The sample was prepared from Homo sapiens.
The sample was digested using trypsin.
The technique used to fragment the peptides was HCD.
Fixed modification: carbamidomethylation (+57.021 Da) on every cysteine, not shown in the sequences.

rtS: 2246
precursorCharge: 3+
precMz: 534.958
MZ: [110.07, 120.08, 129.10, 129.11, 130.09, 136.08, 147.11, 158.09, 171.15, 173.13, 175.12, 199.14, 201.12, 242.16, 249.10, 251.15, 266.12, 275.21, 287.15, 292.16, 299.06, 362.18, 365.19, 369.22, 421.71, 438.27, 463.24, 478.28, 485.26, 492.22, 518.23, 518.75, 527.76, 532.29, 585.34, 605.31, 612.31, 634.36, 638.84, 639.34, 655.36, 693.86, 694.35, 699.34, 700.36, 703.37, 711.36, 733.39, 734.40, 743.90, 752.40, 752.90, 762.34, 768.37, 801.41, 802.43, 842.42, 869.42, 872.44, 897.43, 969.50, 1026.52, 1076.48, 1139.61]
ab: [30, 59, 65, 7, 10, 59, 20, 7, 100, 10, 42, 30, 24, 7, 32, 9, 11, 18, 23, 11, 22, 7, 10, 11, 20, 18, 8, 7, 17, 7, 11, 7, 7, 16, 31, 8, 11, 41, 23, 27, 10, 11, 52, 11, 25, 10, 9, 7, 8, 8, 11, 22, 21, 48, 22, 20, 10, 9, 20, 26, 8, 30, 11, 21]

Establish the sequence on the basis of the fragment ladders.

Charge 3+ and m/z 534.958 put the neutral mass of the precursor at 1601.852 Da.

The y ions, taken from the C-terminus, build up from water plus a proton (19.018):
y1 147.11: +128.09 = K
y2 275.21: +128.10 = K
y3 438.27: +163.06 = Y
y4 585.34: +147.07 = F
y5 700.36: +115.02 = D
y6 801.41: +101.05 = T
y7 872.44: +71.03 = A
y8 969.50: +97.06 = P
y9 1026.52: +57.02 = G
y10 1139.61: +113.09 = L/I
Spacing between the final y ion and MH+: 463.25 = an unread stretch

b ions read from the N-terminal end; the starting point is a proton (1.007):
b2 199.14: +198.13 = tentatively V + V
b 634.36: +435.22 = an unread stretch

b 199.14 plus y 1139.61 differs from the neutral mass plus two protons by 265.12 = a gap that could be H + Q

The steps fix <gap 198.13><gap 265.12>LGPATDFYKK, where a mass stands for residues that they leave open. I and L are not distinguished.

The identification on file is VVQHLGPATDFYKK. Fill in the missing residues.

VV accounts for the 198.13 gap (calc. 198.137).
QH accounts for the 265.12 gap (calc. 265.117).
Calculated mass 1601.857 Da; observed 1601.852 Da.

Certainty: confident, 99%
Peak assignments: 171.15: a2, 129.10: y1-H2O, 120.08: immonium F, 136.08: immonium Y, 694.35: y12-NH3 2+, 634.36: b6, 585.34: y4, 199.14: b2, 1026.52: y9, 110.07: immonium H, 639.34: y11 2+ M+1, 700.36: y5, 638.84: y11 2+, 801.41: y6, 1139.61: y10, 872.44: y7, 147.11: y1, 438.27: y3, 275.21: y2, 485.26: y8 2+, 693.86: y12-H2O 2+, 752.40: y13 2+, 266.12: internal QH, 292.16: internal YK, 130.09: y1-NH3, 365.19: internal VQH, 251.15: internal HL, 969.50: y8, 478.28: internal VQHL